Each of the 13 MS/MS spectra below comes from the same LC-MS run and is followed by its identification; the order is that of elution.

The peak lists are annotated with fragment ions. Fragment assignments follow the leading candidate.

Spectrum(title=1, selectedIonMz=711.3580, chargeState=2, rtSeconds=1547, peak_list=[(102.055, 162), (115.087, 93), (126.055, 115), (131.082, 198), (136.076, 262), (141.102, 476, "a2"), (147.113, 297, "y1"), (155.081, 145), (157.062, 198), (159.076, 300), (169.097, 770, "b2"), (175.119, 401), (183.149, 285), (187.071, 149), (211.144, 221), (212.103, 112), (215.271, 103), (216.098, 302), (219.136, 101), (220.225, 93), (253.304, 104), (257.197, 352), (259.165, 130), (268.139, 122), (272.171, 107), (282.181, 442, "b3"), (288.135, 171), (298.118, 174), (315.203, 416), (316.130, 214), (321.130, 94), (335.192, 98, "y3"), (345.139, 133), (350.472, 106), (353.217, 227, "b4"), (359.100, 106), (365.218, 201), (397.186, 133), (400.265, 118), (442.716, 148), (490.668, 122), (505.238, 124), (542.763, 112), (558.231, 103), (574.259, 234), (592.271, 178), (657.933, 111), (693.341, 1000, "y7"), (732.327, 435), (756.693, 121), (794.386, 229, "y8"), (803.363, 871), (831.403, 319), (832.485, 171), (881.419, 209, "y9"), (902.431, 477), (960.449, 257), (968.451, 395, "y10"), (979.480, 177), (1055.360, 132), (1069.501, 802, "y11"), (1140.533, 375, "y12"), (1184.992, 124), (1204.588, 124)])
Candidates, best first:
1. APLATSSTPSSSTSK | 99%
Measured neutral mass: 1420.701 Da

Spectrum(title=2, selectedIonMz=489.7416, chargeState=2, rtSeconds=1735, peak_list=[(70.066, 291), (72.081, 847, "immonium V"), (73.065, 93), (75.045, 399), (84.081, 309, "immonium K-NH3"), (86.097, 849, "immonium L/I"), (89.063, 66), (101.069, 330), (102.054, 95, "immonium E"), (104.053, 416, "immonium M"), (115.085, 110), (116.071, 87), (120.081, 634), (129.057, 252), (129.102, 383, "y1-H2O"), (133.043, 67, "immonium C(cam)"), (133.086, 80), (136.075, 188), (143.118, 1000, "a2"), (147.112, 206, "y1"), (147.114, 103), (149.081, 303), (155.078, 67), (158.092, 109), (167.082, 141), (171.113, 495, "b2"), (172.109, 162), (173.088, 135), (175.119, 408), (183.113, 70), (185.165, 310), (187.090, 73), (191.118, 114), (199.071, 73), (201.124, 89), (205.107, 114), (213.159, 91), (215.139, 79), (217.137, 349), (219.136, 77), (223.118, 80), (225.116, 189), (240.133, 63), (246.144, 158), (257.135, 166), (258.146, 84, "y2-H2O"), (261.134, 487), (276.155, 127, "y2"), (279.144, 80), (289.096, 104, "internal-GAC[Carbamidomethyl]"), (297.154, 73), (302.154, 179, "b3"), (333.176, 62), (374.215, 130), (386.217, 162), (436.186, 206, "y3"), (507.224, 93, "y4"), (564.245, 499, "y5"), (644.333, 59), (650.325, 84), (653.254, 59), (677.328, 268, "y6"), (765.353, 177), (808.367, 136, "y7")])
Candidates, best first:
1. AVMIGAC[Carbamidomethyl]EK | 99%
Measured neutral mass: 977.469 Da

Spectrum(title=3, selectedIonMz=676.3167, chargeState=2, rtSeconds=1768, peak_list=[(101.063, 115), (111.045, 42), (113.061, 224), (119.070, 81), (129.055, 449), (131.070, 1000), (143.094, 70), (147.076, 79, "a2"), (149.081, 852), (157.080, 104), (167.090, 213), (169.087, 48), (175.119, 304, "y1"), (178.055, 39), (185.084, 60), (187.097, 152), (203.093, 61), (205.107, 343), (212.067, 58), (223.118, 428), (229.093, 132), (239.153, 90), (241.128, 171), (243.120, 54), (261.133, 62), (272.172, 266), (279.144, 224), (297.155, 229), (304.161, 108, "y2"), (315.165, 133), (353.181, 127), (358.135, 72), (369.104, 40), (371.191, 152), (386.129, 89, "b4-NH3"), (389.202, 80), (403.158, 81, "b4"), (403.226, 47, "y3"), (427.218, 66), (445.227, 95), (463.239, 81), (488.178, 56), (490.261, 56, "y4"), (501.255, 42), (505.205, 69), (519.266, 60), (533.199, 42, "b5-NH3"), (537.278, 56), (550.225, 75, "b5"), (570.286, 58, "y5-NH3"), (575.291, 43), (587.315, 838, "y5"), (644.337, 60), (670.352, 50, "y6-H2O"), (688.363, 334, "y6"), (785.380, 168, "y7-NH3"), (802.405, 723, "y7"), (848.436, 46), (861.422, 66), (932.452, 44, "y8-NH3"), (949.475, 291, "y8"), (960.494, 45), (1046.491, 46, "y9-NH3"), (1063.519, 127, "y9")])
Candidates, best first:
1. SSNNFNTPSVER | 99%
Measured neutral mass: 1350.619 Da

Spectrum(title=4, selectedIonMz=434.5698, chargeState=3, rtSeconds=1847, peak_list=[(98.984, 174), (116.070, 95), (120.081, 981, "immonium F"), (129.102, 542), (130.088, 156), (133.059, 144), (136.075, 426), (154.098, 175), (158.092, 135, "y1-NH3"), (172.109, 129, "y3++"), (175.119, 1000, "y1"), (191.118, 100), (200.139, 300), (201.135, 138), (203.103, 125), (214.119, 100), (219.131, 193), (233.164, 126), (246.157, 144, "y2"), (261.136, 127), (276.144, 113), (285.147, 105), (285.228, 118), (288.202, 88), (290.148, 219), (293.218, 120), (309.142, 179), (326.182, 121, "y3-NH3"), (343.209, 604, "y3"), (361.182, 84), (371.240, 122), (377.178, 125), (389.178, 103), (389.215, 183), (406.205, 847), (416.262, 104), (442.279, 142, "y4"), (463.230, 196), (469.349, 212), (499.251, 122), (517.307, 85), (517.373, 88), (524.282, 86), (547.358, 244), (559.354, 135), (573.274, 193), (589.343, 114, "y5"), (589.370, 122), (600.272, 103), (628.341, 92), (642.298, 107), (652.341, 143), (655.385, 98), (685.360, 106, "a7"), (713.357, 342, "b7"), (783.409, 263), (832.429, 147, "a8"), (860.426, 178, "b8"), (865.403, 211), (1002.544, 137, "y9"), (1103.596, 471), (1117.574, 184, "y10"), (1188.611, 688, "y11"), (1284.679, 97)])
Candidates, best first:
1. IADRGAEFVPAR | 99%
Measured neutral mass: 1300.688 Da

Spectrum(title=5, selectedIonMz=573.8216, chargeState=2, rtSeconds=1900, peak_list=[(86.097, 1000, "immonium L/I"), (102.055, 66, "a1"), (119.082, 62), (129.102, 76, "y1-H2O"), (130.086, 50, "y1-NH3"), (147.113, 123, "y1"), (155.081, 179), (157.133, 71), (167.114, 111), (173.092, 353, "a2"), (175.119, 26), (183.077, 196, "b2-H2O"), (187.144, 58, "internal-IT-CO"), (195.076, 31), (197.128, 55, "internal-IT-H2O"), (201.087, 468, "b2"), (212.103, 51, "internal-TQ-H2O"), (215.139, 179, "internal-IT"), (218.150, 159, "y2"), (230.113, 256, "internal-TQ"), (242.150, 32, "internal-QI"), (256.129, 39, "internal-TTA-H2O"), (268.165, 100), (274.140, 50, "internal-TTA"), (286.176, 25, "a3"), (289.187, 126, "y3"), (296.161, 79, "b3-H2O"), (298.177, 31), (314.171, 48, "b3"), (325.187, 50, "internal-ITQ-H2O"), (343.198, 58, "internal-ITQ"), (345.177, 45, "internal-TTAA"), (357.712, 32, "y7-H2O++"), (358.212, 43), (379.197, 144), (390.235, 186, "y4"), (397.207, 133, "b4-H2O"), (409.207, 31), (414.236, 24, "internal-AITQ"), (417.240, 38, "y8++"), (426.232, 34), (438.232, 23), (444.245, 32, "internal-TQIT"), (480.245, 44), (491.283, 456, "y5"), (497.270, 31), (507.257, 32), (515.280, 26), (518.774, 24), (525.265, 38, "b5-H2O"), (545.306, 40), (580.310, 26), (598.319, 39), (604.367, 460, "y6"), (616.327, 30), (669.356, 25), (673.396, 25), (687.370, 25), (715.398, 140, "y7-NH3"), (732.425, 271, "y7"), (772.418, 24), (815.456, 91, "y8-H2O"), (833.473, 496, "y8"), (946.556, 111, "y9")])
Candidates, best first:
1. EAITQITTAAK | 99%
Measured neutral mass: 1145.629 Da

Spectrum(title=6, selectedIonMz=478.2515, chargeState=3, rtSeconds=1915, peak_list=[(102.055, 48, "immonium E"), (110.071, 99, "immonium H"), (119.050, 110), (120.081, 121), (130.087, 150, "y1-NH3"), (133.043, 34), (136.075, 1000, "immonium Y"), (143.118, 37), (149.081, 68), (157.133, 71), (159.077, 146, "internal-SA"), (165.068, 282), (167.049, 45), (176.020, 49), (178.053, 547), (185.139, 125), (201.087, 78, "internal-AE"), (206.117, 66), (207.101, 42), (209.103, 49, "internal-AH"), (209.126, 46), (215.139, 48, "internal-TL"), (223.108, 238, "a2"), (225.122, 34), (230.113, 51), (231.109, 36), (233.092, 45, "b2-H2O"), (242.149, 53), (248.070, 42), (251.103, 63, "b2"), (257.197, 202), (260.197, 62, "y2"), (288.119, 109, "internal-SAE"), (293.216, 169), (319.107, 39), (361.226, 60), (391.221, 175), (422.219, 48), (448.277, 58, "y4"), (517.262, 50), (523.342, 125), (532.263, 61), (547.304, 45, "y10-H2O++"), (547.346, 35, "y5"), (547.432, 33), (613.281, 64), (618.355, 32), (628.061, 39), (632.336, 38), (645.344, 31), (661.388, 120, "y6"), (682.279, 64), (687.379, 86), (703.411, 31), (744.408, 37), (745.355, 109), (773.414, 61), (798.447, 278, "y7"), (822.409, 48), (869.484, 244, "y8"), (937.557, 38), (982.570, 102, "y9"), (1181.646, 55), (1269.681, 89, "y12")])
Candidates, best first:
1. YSAEIAHNVSTLK | 99%
Measured neutral mass: 1431.733 Da

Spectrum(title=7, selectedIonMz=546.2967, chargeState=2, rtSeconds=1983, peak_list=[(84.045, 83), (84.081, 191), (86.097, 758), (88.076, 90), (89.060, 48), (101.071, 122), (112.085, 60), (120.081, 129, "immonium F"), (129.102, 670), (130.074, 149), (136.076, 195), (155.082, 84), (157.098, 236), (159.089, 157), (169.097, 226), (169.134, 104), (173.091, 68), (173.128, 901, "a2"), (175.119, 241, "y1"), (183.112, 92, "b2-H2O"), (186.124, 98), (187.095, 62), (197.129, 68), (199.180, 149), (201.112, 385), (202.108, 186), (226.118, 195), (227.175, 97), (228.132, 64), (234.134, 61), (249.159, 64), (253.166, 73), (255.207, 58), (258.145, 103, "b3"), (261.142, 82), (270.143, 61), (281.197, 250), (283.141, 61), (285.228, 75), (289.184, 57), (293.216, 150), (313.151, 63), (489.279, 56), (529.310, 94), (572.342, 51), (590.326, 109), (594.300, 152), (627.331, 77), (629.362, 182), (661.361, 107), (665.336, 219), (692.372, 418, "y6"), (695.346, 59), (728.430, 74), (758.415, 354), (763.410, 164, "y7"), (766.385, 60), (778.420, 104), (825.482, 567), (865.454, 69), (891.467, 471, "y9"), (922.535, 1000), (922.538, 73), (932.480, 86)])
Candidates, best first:
1. TVGAAPSVSFR | 99%
Measured neutral mass: 1090.579 Da

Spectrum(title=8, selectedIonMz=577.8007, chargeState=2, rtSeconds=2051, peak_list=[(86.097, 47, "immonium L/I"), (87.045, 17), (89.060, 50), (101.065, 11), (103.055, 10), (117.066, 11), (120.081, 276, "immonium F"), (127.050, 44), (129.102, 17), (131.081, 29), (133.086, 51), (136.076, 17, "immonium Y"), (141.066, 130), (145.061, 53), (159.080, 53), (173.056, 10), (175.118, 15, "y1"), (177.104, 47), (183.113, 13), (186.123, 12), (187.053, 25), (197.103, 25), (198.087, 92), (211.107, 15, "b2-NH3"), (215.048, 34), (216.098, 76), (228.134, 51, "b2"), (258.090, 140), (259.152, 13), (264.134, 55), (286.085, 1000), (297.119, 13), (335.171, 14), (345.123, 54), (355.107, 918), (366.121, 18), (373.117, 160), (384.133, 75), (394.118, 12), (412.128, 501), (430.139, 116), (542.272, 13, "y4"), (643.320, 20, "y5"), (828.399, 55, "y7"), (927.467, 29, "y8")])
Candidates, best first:
1. LNVGQTGFYR | 90%
Measured neutral mass: 1153.587 Da

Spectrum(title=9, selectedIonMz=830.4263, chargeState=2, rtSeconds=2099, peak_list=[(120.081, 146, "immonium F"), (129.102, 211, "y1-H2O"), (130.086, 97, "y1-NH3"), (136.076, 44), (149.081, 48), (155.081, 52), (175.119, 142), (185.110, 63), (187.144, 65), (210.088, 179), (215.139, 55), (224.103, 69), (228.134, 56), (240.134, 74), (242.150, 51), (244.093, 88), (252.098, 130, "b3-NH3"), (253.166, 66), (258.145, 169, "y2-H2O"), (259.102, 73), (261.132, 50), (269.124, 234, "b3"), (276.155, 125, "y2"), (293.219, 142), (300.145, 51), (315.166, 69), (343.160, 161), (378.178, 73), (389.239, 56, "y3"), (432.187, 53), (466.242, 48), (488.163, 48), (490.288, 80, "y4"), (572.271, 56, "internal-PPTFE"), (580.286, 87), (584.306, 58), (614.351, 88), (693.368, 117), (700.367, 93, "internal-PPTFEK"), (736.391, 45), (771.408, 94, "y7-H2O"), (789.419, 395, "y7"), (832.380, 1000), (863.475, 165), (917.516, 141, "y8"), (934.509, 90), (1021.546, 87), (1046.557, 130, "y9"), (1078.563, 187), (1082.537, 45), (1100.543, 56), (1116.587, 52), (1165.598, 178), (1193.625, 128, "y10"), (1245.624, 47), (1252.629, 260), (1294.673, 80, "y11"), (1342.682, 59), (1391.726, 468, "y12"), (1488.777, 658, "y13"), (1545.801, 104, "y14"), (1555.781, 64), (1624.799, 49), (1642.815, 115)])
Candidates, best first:
1. NGPPTFEKPAMTIEK | 99%
Measured neutral mass: 1658.838 Da

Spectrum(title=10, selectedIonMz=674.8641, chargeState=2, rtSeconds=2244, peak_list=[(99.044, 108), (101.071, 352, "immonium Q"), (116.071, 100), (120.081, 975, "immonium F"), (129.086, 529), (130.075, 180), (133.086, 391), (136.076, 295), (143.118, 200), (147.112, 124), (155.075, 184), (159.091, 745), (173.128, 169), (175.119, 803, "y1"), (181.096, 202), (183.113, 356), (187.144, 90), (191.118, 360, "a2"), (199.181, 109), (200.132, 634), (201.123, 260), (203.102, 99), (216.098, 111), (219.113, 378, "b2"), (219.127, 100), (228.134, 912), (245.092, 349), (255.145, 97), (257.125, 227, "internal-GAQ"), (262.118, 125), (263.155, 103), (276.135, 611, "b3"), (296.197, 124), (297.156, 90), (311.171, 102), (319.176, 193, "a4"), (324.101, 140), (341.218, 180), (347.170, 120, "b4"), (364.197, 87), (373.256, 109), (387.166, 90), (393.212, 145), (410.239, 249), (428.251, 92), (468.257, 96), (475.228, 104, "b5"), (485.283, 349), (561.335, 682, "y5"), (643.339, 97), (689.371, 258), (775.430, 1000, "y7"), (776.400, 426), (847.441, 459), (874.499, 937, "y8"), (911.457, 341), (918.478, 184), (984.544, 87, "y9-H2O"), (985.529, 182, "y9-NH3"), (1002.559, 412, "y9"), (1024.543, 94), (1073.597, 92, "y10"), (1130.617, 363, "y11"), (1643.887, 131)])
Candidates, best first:
1. FAGAQVVDSSVLR | 99%
Measured neutral mass: 1347.714 Da

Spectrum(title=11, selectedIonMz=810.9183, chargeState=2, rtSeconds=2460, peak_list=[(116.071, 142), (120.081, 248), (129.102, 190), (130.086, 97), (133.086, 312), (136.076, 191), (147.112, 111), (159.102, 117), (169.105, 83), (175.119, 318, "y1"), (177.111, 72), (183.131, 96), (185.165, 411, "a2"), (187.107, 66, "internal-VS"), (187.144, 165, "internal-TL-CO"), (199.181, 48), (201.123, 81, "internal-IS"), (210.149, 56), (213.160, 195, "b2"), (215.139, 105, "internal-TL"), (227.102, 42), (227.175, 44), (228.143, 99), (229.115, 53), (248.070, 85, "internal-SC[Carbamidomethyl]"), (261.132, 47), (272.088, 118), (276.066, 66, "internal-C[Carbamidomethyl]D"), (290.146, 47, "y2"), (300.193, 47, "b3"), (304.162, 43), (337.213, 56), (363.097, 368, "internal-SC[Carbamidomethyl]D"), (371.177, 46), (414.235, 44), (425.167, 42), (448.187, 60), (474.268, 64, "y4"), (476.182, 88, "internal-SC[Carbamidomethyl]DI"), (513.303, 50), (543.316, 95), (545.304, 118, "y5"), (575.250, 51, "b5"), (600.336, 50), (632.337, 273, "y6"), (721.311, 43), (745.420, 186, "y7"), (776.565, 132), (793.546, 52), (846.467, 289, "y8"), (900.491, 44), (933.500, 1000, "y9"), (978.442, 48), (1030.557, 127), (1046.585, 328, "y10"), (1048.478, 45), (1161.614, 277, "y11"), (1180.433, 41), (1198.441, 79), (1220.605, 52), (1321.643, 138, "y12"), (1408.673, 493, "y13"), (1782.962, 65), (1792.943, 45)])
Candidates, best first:
1. LVSC[Carbamidomethyl]DISTLSAAIDR | 99%
Measured neutral mass: 1619.822 Da

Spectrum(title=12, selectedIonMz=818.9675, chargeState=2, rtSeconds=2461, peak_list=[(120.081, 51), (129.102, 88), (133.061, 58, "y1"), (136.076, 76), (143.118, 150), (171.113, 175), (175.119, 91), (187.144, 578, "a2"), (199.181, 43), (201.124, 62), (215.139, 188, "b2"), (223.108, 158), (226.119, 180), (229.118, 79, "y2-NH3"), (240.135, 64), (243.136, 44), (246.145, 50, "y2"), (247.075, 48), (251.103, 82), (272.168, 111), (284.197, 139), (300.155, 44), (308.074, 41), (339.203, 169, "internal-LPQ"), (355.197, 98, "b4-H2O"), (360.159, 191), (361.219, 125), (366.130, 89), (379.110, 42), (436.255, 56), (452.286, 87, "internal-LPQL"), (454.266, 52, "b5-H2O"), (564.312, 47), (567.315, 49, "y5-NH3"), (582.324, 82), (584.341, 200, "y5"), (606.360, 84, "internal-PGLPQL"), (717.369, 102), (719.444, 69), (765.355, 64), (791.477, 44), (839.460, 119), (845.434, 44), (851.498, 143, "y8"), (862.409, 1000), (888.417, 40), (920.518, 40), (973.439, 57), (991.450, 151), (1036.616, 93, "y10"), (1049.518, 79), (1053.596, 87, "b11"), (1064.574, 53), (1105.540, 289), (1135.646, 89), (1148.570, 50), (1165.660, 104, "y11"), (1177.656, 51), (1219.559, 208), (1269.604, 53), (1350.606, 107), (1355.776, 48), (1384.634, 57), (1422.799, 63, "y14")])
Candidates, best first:
1. TIGTVEGKPGLPQLLN | 90%
Measured neutral mass: 1635.920 Da

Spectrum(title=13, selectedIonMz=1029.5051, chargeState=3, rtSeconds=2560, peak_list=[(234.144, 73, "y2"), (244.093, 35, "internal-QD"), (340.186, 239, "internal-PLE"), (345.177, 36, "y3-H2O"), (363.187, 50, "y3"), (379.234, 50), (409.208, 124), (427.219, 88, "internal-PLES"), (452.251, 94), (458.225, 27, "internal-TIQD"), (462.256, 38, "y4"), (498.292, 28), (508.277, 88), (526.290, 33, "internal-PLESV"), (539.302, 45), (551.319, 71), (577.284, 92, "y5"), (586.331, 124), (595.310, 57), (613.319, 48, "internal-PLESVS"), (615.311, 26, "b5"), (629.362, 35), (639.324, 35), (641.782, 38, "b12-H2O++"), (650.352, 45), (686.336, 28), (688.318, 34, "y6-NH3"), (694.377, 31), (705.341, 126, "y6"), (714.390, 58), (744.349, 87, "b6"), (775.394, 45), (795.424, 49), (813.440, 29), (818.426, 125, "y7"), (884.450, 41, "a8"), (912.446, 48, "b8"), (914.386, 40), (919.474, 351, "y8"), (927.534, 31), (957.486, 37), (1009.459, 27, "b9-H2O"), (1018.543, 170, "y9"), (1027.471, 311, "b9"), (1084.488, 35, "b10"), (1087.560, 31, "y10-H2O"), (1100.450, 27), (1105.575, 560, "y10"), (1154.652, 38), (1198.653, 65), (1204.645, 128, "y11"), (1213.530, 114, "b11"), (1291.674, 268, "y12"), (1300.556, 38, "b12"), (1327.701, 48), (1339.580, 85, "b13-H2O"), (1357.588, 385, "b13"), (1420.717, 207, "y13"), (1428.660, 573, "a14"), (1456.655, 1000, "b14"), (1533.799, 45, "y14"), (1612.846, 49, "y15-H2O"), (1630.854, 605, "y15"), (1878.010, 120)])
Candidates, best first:
1. ISEEREPADGESGVPLESVSVTIQDVESK | 99%
Measured neutral mass: 3085.493 Da

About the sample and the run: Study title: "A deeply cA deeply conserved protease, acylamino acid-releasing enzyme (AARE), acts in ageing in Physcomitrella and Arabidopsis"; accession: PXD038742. Sample details: organism: Physcomitrella patens. enzyme=trypsin. Instrument for these spectra: Q Exactive.